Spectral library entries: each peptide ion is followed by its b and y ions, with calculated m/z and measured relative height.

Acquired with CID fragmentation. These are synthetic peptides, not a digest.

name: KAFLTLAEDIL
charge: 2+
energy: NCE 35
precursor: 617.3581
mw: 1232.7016
peak	MZ	Height	ion
1	245.1860	4	y2
2	347.2078	2	b3
3	360.2129	2	y3
4	373.2340	1	b7++
5	437.7553	2	b8++
6	460.2918	13	b4
7	489.2555	5	y4
8	495.2687	22	b9++
9	551.8108	100	b10++
10	560.2926	11	y5
11	561.3395	16	b5
12	673.3767	5	y6
13	674.4236	14	b6
14	745.4607	11	b7
15	774.4244	5	y7
16	874.5033	11	b8
17	887.5084	2	y8
18	989.5302	53	b9
19	1034.5768	1	y9
20	1102.6143	21	b10

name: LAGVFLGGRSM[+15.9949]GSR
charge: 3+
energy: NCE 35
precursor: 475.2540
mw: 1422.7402
peak	MZ	Height	ion
1	185.1284	11	b2
2	242.1499	3	b3
3	341.2183	12	b4
4	383.6849	3	y7++
5	412.1956	19	y8++
6	436.2610	1	b9++
7	466.2079	2	y4
8	468.7376	11	y9++
9	488.2867	3	b5
10	542.2719	53	y10++
11	553.2399	2	y5
12	591.8060	6	y11++
13	601.3708	6	b6
14	620.3168	100	y12++
15	655.8353	26	y13++

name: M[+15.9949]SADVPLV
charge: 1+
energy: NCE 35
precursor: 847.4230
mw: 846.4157
peak	MZ	Height	ion
1	306.1118	2	b3
2	328.2231	16	y3
3	421.1388	14	b4
4	427.2915	4	y4
5	520.2072	100	b5
6	542.3184	3	y5
7	613.3555	11	y6
8	617.2599	3	b6
9	730.3440	78	b7

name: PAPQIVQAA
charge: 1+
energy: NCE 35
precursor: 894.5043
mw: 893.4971
peak	MZ	Height	ion
1	394.2085	6	b4
2	501.3031	2	y5
3	507.2926	24	b5
4	606.3610	51	b6
5	726.4145	96	y7
6	734.4196	53	b7
7	797.4516	2	y8
8	805.4567	100	b8

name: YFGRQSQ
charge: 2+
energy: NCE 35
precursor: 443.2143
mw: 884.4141
peak	MZ	Height	ion
1	147.0764	4	y1
2	234.1084	3	y2
3	311.1390	26	b2
4	361.6826	8	y6++
5	362.1670	4	y3
6	368.1605	2	b3
7	370.1797	2	b6++
8	518.2681	2	y4
9	524.2616	2	b4
10	575.2896	100	y5
11	652.3202	5	b5
12	722.3580	10	y6
13	739.3522	13	b6

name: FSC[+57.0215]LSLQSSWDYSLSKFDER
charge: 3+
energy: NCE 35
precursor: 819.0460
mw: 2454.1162
peak	MZ	Height	ion
1	304.1616	8	y2
2	395.1384	6	b3
3	447.7376	1	y7++
4	491.2536	1	y8++
5	508.2224	5	b4
6	566.2569	2	y4
7	572.7853	3	y9++
8	595.2545	3	b5
9	630.2988	2	y10++
10	708.3385	4	b6
11	723.3384	5	y11++
12	766.8544	11	y12++
13	781.3839	2	y6
14	810.3704	39	y13++
15	836.3971	3	b7
16	874.3997	35	y14++
17	894.4680	2	y7
18	923.4291	3	b8
19	930.9418	37	y15++
20	974.4578	100	y16++
21	1030.9999	38	y17++
22	1076.4883	9	b18++
23	1111.0151	26	y18++
24	1144.5634	2	y9
25	1154.5311	8	y19++

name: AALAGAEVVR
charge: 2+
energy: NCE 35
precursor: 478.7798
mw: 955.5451
peak	MZ	Height	ion
1	143.0815	1	b2
2	175.1190	4	y1
3	256.1656	30	b3
4	274.1874	9	y2
5	327.2027	36	b4
6	373.2558	8	y3
7	384.2242	9	b5
8	407.7427	76	y8++
9	443.2613	3	y9++
10	455.2613	10	b6
11	502.2984	17	y4
12	573.3355	17	y5
13	584.3038	6	b7
14	630.3569	100	y6
15	683.3723	8	b8
16	701.3940	51	y7
17	782.4407	9	b9
18	814.4781	10	y8

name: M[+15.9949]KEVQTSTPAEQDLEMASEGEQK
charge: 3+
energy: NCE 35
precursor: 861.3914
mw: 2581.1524
peak	MZ	Height	ion
1	276.1376	3	b2
2	339.1587	3	y6++
3	367.1811	5	b6++
4	404.2140	5	y3
5	405.1802	5	b3
6	410.6971	8	b7++
7	440.1975	5	y8++
8	461.2354	19	y4
9	504.2487	8	b4
10	545.2659	5	b10++
11	561.2608	5	y10++
12	590.2780	19	y5
13	618.7743	5	y11++
14	632.3073	24	b5
15	673.8165	8	b12++
16	677.3101	46	y6
17	682.8035	11	y12++
18	731.3300	27	b13++
19	733.3549	11	b6
20	747.3248	14	y13++
21	748.3472	49	y7
22	787.8719	22	b14++
23	820.3869	24	b7
24	831.3698	73	y15++
25	852.3932	100	b15++
26	879.3876	32	y8
27	881.8936	14	y16++
28	917.9135	16	b16++
29	921.4346	27	b8
30	925.4097	16	y17++
31	953.4321	16	b17++
32	975.9335	14	y18++
33	996.9481	14	b18++
34	1008.4302	24	y9
35	1039.9628	8	y19++
36	1061.4694	14	b19++
37	1089.5245	14	b10
38	1121.5143	14	y10
39	1154.5015	11	b21++
40	1218.5671	16	b11
41	1236.5413	14	y11
42	1346.6256	3	b12
43	1364.5999	8	y12
44	1493.6425	3	y13
45	1661.7323	3	y15

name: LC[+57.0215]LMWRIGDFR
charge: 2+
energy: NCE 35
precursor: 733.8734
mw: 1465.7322
peak	MZ	Height	ion
1	322.1874	53	y2
2	494.2358	1	y4
3	597.3160	2	y9++
4	607.3198	2	y5
5	646.8176	17	b10++
6	677.3314	2	y10++
7	704.3259	2	b5
8	973.5110	1	b7
9	1145.5594	100	b9
10	1292.6278	1	b10

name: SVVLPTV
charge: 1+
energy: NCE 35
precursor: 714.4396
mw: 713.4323
peak	MZ	Height	ion
1	219.1339	2	y2
2	286.1761	13	b3
3	316.1867	100	y3
4	399.2602	21	b4
5	429.2708	17	y4
6	496.3130	7	b5
7	528.3392	7	y5
8	597.3607	32	b6

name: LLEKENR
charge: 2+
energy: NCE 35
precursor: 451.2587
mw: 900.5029
peak	MZ	Height	ion
1	175.1190	6	y1
2	227.1754	32	b2
3	242.6601	4	b4++
4	289.1619	34	y2
5	338.1747	16	y5++
6	356.2180	16	b3
7	394.7167	56	y6++
8	418.2045	40	y3
9	484.3130	6	b4
10	546.2994	50	y4
11	613.3555	14	b5
12	675.3420	100	y5
13	727.3985	4	b6
14	788.4261	6	y6

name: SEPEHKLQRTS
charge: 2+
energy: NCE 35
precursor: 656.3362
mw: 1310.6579
peak	MZ	Height	ion
1	363.1987	3	y3
2	435.2512	16	y7++
3	491.2572	9	y4
4	548.2989	100	y9++
5	553.2911	5	b9++
6	580.2361	1	b5
7	603.8149	7	b10++
8	604.3413	24	y5
9	612.8202	5	y10++
10	708.3311	4	b6
11	732.4363	8	y6
12	821.4152	2	b7
13	869.4952	8	y7
14	949.4738	1	b8
15	998.5378	1	y8
16	1095.5906	3	y9